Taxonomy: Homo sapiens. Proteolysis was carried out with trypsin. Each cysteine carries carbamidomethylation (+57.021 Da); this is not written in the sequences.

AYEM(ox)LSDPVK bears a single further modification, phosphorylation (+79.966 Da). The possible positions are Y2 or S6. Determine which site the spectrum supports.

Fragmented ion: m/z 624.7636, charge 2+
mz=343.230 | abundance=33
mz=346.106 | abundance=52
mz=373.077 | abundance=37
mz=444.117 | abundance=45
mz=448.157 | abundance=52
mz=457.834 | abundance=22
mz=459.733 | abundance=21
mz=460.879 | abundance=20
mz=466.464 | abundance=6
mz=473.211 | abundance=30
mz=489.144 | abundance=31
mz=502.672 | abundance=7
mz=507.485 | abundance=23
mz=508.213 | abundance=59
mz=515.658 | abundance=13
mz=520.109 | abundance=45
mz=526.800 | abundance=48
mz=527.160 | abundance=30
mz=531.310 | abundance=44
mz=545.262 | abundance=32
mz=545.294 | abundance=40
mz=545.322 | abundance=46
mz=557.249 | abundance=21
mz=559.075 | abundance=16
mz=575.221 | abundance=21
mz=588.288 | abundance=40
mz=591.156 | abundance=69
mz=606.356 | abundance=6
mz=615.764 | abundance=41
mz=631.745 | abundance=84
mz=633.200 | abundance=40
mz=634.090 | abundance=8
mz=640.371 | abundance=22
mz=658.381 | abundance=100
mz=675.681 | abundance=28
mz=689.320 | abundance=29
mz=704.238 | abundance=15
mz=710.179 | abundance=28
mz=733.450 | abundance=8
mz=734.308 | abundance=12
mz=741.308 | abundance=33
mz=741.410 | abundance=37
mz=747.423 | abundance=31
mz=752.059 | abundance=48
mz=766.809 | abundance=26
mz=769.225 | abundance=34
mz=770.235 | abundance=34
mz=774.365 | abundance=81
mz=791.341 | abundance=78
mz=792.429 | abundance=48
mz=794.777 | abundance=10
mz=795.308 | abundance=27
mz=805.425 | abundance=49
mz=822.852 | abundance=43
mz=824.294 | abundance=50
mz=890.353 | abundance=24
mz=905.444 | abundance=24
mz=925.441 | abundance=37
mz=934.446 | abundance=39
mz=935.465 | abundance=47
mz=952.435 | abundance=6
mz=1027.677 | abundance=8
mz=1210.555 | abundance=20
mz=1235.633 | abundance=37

The peptide is AY(ph)EM(ox)LSDPVK, with the modification on Y2. b4+ at 591.156, y6+ at 658.381 and y7+ at 805.425 will fit Y2 but will not fit S6.

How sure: 0.99
Ions assigned: 343.230 [y3+], 444.117 [b3+], 545.294 [y5+], 591.156 [b4+], 615.764 [p-H2O++], 633.200 [internal Y(ph)EM(ox)L], 640.371 [y6-H2O+], 658.381 [y6+], 704.238 [b5+], 805.425 [y7+], 934.446 [y8+]